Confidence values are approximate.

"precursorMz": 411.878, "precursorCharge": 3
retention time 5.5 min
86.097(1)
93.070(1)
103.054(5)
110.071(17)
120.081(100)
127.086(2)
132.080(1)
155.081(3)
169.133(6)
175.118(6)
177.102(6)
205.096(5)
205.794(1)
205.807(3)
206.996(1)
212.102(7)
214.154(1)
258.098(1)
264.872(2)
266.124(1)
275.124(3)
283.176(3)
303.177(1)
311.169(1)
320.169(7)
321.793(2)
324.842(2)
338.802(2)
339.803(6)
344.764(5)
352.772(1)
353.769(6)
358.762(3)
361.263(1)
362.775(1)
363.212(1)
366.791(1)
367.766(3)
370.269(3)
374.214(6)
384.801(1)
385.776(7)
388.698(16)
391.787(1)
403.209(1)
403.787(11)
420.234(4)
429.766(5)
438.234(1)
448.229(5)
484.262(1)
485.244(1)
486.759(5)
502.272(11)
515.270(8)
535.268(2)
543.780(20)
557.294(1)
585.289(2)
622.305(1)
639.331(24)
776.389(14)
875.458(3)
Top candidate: FGGPVHHQAQR [confident]
Modified residues: none; Formula: C54H80N20O14; Bonds covered: 10 of 10; Protein match: ELAV-like protein 1 (Elavl1, P70372); Residues: 207-217; Neutral mass: 1232.612 Da; Order taken from the database: none
Assigned peaks:
ion	m/z
imm(H)	110.071
imm(F)	120.081
internal-GP-CO	127.086
internal-GP	155.081
y1	175.118
a2	177.102
b2	205.096
internal-GGP	212.102
internal-HQ	266.124
internal-HH	275.124
y2	303.177
internal-GGPV	311.169
y5^2	320.169
y8^3	324.842
y3	374.214
y6^2	388.698
y7^2	438.234
y4-H2O	484.262
y4-NH3	485.244
y8^2	486.759
y4	502.272
y9^2	515.270
y10-NH3^2	535.268
y10^2	543.780
y5-NH3	622.305
y5	639.331
y6	776.389
y7	875.458

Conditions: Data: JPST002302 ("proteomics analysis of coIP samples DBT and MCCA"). Origin (species): Mus musculus. Experimental condition: treatment: anti-MCCA antibody pull-down. Protein digestion was performed with trypsin. MS2 spectra: HCD, acquired on Q Exactive.